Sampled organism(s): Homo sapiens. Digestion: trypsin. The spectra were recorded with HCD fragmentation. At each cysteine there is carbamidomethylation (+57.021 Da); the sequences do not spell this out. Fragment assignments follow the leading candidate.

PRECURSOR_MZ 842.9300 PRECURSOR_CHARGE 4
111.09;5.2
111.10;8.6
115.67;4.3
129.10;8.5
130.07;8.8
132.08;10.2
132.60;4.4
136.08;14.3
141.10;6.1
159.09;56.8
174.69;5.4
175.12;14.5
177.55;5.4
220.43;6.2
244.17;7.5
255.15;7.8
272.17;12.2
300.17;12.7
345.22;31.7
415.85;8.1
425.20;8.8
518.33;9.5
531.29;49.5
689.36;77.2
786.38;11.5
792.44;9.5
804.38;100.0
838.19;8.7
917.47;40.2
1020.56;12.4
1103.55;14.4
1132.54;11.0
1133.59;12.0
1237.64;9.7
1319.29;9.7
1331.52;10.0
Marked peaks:
175.12,y(1) +R
345.22,y(3) +GL
531.29,y(5) +GE
689.36,y(7) +GT
804.38,y(8) +D
917.47,y(9) +I
1103.55,y(10) +W
1020.56,b(9)
1133.59,b(20)^2
786.38,y(8)-H2O
141.10,b(3)-H2O^2
272.17,internal IW-CO
300.17,internal IW
136.08,Y immonium
159.09,W immonium
Likeliest peptide: GIKQVYMSLPQGEKVQ(+0.98)AMYIWIDGTGEGLR (low, 45%) / GIKQVYMSLPQ(+0.98)GEKVQAMYIWIDGTGEGLR (low, 40%)
The fragments leave the site open.
From protein: Glutamine synthetase (GLUL, P15104) | Location: 12-41 | Taxon: Homo sapiens